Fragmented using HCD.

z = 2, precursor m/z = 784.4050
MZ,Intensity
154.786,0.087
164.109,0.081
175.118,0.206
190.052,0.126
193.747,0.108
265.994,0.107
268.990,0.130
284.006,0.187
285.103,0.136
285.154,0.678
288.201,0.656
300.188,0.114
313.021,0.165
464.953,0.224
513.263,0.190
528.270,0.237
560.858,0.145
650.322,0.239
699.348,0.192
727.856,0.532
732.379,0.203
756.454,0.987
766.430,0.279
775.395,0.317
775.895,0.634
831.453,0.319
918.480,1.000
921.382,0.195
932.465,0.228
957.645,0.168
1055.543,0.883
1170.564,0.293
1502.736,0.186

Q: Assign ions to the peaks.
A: y1 at 175.118; y2 at 288.201; y6 at 732.379; y7 at 831.453; y8 at 918.480; y9 at 1055.543; y9^2 at 528.270; y10 at 1170.564; y12^2 at 699.348; y13^2 at 727.856; b3 at 285.154; b5 at 513.263; b6 at 650.322; precursor-18^2 at 775.395; precursor-17^2 at 775.895

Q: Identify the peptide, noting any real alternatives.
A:
1. IGNLDHSVSEVELR (0.99)